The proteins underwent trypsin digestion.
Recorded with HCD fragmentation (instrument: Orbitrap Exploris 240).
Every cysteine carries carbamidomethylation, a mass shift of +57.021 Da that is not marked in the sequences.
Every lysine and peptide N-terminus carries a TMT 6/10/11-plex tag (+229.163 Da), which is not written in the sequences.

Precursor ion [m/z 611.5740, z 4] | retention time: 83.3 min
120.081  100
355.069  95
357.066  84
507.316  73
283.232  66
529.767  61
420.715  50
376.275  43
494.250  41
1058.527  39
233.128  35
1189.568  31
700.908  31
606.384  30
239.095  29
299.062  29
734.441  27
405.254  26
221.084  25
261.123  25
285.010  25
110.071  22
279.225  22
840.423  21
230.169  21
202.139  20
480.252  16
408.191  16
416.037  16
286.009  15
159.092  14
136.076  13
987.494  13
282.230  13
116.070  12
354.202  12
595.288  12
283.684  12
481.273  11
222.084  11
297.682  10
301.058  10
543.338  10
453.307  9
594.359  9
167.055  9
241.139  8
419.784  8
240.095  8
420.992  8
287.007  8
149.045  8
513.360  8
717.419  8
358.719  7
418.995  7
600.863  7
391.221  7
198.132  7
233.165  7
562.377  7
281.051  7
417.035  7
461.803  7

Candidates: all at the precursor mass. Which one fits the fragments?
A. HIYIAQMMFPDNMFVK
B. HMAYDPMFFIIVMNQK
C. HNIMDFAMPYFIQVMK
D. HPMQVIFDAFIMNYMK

The answer is HNIMDFAMPYFIQVMK, option C.

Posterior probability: 99%
Assignments:
immonium H: 110.07
immonium F: 120.08
immonium Y: 136.08
intact tag: 230.17
int(PY-CO): 233.13
b2++: 241.14
int(PY): 261.12
b3++: 297.68
y1: 376.28
int(PYF): 408.19
b5++: 420.72
b2: 481.27
b6++: 494.25
y2: 507.32
b7++: 529.77
b3: 594.36
b8++: 595.29
y3: 606.38
y4-NH3: 717.42
y4: 734.44
b5: 840.42
b6: 987.49
b7: 1058.53
b8: 1189.57